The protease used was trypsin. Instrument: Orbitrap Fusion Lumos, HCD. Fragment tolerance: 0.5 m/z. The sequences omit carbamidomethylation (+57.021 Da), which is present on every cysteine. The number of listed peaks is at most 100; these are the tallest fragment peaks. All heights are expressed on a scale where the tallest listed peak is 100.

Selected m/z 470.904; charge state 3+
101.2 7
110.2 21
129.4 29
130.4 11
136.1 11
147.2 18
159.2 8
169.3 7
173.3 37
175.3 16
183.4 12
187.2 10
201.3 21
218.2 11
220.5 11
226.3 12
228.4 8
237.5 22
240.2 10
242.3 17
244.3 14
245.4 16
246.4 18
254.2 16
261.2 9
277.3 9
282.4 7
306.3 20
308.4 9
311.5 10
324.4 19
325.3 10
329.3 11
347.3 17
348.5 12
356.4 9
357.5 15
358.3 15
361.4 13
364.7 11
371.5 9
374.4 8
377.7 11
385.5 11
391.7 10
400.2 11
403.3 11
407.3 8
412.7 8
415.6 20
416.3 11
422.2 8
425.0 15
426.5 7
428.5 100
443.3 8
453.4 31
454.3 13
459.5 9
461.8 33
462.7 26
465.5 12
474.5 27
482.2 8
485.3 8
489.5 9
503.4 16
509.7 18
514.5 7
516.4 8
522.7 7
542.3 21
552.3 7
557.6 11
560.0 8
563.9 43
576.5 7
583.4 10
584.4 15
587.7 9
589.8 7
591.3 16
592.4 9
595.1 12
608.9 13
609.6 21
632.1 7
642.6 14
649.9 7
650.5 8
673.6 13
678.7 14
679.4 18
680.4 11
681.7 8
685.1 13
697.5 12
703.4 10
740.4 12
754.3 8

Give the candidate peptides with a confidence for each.
- VSHEENQLLDAR | secure, 99%

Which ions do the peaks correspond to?
| m/z | ion |
|---|---|
| 175.3 | y1 |
| 246.4 | y2 |
| 361.4 | y3 |
| 474.5 | y4 |
| 415.6 | y7^2+ |
| 187.2 | b2 |
| 324.4 | b3 |
| 453.4 | b4 |
| 228.4 | y2-H2O |
| 169.3 | b2-H2O |
| 454.3 | b4 isotope |

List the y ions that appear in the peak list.
y1, y2, y3, y4 and y7.

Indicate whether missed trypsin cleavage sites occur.
Count: 0.

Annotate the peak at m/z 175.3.
The ion y1 accounts for m/z 175.3: the last residue (R), charge 1+.